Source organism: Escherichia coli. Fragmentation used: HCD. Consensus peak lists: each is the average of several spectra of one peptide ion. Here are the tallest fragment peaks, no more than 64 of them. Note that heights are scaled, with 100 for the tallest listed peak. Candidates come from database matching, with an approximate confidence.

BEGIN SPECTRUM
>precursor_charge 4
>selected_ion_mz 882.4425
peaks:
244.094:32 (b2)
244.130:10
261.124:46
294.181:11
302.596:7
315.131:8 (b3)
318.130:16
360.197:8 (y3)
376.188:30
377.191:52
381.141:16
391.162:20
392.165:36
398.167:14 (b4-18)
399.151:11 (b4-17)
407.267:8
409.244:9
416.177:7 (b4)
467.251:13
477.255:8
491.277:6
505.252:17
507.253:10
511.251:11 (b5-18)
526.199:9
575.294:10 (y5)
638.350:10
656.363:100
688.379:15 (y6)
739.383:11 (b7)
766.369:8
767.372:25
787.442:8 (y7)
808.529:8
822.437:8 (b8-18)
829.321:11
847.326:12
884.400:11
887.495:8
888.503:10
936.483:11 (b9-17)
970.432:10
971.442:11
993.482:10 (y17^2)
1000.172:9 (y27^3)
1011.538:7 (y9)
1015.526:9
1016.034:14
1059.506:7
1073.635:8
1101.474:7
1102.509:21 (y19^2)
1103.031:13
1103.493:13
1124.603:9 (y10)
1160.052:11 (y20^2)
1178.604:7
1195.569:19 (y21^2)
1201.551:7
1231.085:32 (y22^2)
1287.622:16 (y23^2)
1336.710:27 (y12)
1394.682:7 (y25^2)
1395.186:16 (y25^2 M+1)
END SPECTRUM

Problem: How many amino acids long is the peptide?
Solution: Peptide length = 32 residues.

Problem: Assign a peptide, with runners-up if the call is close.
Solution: {"QDATIPLTLIAADSMDEYNKPDLSHVISQGQR": 0.99}

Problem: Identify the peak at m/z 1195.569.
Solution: m/z 1195.569 is y21^2: the last 21 residues (ADSMDEYNKPDLSHVISQGQR), charge 2+.

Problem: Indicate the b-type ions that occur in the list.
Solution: b2, b3, b4 and b7.